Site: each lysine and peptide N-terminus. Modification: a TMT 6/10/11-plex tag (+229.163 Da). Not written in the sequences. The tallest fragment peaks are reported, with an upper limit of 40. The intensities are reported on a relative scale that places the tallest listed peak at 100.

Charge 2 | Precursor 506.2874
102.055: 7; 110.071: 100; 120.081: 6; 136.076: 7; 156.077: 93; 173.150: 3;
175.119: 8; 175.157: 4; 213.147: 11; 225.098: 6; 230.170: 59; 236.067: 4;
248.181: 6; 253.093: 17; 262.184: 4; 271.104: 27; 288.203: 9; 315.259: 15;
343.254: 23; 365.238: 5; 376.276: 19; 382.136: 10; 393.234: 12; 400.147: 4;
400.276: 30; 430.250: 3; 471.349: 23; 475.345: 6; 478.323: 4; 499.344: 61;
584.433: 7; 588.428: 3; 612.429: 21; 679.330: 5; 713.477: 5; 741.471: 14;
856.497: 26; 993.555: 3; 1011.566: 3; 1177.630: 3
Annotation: [(110.071, "imm H"), (156.077, "y1"), (499.344, "b3"), (230.170, "intact tag"), (400.276, "b2"), (271.104, "y2"), (856.497, "b6"), (343.254, "b1"), (471.349, "a3"), (612.429, "b4"), (253.093, "y2-H2O"), (315.259, "a1"), (741.471, "b5"), (382.136, "y3-H2O"), (102.055, "imm E"), (584.433, "a4"), (713.477, "a5"), (400.147, "y3"), (1011.566, "prec")]
Peptide candidates:
1) LGVIEDH, 99%
Chemical formula: C42[13C]4H75N10[15N]O14
Theoretical neutral mass: 1010.5600 Da
Error: +0.3 ppm
Termini: one end was not made by the enzyme

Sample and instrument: The material is from Homo sapiens. Conditions of this sample: material: esophageal biopsy; multiplexed: Barrett's esophagus, paired adjacent normal and non-Barrett's control biopsies. Proteins were digested with trypsin. The instrument used was Q Exactive HF-X. Fragment peaks have been charge-reduced to 1+ wherever their charge could be determined.